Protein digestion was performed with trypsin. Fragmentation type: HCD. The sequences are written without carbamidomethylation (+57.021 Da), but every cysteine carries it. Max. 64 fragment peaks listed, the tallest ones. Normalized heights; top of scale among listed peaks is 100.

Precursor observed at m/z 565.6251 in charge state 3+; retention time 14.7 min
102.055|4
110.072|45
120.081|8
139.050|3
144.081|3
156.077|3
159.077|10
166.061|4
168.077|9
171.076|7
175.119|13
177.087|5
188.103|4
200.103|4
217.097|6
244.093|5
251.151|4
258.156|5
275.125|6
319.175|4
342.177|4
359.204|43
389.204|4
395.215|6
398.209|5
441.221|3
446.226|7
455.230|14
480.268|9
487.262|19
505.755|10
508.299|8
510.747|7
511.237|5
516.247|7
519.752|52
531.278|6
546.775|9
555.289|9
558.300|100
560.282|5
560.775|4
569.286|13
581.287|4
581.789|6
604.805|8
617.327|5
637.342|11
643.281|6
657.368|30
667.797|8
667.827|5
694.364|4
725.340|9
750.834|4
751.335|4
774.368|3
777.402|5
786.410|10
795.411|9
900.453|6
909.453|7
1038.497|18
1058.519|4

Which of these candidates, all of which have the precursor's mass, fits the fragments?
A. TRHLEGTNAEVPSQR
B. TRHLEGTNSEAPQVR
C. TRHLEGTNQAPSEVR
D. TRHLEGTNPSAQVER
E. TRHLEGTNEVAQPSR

Best fit: E

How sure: very strong, 99%
Explained peaks:
- 102.06: immonium E
- 110.07: immonium H
- 159.08: int(GT)
- 175.12: y1
- 200.10: int(AQ)
- 244.09: int(NE)
- 251.15: int(HL)
- 258.16: b2
- 319.18: b5²⁺
- 342.18: y3-NH3
- 359.20: y3
- 389.20: b7-H2O²⁺
- 395.22: b3
- 398.21: b7²⁺
- 446.23: b8-H2O²⁺
- 455.23: b8²⁺
- 487.26: y4
- 508.30: b4
- 510.75: b9-H2O²⁺
- 511.24: b9-NH3²⁺
- 519.75: b9²⁺
- 558.30: y5
- 560.28: b10-H2O²⁺
- 560.78: b10-NH3²⁺
- 569.29: b10²⁺
- 604.81: b11²⁺
- 637.34: b5
- 657.37: y6
- 694.36: b6
- 777.40: b7-H2O
- 786.41: y7
- 795.41: b7
- 900.45: y8
- 909.45: b8
- 1038.50: b9
- 1058.52: y10